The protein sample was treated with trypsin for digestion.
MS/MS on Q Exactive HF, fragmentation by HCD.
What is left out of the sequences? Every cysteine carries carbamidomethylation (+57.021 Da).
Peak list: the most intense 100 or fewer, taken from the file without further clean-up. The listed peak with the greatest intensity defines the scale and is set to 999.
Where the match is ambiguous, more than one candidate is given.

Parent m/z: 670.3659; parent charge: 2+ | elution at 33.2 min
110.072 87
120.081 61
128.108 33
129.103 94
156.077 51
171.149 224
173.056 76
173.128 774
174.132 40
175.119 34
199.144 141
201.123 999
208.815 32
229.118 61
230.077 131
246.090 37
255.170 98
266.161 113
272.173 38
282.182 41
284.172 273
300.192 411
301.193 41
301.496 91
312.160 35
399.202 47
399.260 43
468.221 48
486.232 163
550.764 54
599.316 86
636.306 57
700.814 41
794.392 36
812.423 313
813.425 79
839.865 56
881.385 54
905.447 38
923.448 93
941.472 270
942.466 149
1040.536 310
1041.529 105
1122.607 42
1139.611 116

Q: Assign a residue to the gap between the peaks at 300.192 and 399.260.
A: The peaks are 99.068 apart, matching valine (V) with residue mass 99.068.

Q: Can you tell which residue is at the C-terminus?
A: That is lysine (K).

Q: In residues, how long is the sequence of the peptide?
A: A total of 13 residues.

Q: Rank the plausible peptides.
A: SIVVEGGVISDHK
How sure: 99%
Alternatives: -

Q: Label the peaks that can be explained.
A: 284.172 is y2, 399.202 is y3, 486.232 is y4, 599.316 is y5, 812.423 is y8, 941.472 is y9, 1040.536 is y10, 1139.611 is y11, 201.123 is b2, 300.192 is b3, 399.260 is b4, 129.103 is y1-18, 266.161 is y2-18, 468.221 is y4-18, 923.448 is y9-18, 282.182 is b3-18, 173.128 is a2, 171.149 is int VV-28, 199.144 is int VV, 229.118 is int VE, 110.072 is H immonium, 174.132 is a2+i, 301.193 is b3+i, 813.425 is y8+i

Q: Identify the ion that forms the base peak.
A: The ion b2 accounts for m/z 201.123: the first 2 residues (SI), charge 1+.